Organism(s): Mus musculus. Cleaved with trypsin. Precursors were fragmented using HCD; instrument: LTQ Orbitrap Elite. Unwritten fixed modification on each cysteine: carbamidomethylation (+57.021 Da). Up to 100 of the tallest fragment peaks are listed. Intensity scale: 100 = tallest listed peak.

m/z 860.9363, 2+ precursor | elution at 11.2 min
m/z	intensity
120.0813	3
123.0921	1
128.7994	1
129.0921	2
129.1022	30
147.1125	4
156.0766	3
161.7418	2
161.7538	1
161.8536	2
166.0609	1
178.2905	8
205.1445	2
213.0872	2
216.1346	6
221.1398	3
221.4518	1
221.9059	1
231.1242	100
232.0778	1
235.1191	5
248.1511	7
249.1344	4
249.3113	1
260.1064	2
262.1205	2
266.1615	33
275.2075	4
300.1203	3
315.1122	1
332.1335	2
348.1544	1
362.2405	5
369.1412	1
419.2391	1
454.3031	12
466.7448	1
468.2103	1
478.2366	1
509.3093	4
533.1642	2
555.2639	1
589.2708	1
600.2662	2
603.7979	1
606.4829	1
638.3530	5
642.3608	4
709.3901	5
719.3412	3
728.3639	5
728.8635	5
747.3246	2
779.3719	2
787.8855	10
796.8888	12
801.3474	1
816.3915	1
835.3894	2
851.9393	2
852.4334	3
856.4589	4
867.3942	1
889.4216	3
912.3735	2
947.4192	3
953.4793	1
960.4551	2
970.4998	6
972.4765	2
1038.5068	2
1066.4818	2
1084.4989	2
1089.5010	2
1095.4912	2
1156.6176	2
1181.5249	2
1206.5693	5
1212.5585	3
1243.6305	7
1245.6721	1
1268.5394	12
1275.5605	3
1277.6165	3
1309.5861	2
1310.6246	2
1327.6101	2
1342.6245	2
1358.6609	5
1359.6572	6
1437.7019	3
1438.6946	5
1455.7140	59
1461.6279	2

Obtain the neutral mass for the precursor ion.
First m/z − 1.00728, then × 2: 1719.858 Da.

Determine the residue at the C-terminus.
K, lysine.

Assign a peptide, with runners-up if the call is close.
KHPDSSVNFAEFSKK [0.99]

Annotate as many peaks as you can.
147.11: y1
275.21: y2
362.24: y3
509.31: y4
638.35: y5
709.39: y6
856.46: y7
970.50: y8
1243.63: y11
1358.66: y12
1455.71: y13
728.36: y13 2+
796.89: y14 2+
266.16: b2
478.24: b4
1212.56: b11
787.89: b14 2+
129.10: y1-H2O
953.48: y8-NH3
1437.70: y13-H2O
1438.69: y13-NH3
248.15: b2-H2O
249.13: b2-NH3
779.37: b14-NH3 2+
851.94: precursor-H2O 2+
852.43: precursor-NH3 2+
213.09: internal PD
216.13: internal SK
235.12: internal HP
262.12: internal NF
300.12: internal PDS
348.15: internal FAE
600.27: internal PDSSVN
120.08: F immonium
728.86: y13 2+ M+1
1359.66: y12 M+1
Further peaks fit a co-eluting peptide: SSQEEVRSYSDPPLK, 2+, precursor 861.42. Ions: y4 454.30, b7 816.39, b9 1066.48, b11 1268.54